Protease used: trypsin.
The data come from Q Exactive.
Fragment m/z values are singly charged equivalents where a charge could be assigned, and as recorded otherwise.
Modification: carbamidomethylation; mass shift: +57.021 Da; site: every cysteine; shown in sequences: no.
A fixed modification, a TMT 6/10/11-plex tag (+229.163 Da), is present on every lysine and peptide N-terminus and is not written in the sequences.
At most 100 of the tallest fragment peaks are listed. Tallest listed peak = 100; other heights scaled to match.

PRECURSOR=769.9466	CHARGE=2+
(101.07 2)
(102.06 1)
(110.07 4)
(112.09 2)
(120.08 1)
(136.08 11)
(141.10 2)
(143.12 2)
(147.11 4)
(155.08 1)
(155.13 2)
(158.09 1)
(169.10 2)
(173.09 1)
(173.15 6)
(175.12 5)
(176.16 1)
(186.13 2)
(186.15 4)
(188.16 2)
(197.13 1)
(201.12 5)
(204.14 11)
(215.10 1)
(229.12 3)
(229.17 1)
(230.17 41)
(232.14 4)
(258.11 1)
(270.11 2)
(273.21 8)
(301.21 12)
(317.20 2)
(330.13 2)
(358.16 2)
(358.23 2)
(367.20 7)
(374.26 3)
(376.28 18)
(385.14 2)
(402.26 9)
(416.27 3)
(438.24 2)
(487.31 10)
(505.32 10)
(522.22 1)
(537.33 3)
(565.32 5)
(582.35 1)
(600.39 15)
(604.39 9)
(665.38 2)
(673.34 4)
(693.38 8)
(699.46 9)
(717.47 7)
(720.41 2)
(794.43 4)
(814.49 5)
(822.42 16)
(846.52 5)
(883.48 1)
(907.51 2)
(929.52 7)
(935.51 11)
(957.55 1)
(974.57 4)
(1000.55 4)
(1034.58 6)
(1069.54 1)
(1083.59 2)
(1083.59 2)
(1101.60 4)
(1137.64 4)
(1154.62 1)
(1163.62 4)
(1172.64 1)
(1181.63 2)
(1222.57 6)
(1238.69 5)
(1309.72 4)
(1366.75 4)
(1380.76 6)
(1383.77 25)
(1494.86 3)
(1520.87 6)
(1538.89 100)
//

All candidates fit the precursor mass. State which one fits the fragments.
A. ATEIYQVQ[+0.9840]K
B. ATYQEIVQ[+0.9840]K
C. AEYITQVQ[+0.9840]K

Candidate B, ATYQEIVQ[+0.9840]K. Match counts for b and y ions: 10 for A, 16 for B and 8 for C.

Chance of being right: 0.99
Fragment matches:
101.07 immonium Q
102.06 immonium E
136.08 immonium Y
230.17 cleaved tag
273.21 a1
301.21 b1
374.26 a2
376.28 y1
402.26 b2
487.31 y2-18
505.32 y2
522.22 int(TYQE)
537.33 a3
565.32 b3
604.39 y3
665.38 a4
693.38 b4
699.46 y4-18
717.47 y4
794.43 a5
822.42 b5
846.52 y5
907.51 a6
935.51 b6
957.55 y6-17
974.57 y6
1034.58 b7
1137.64 y7
1163.62 b8
1238.69 y8
1538.89 prec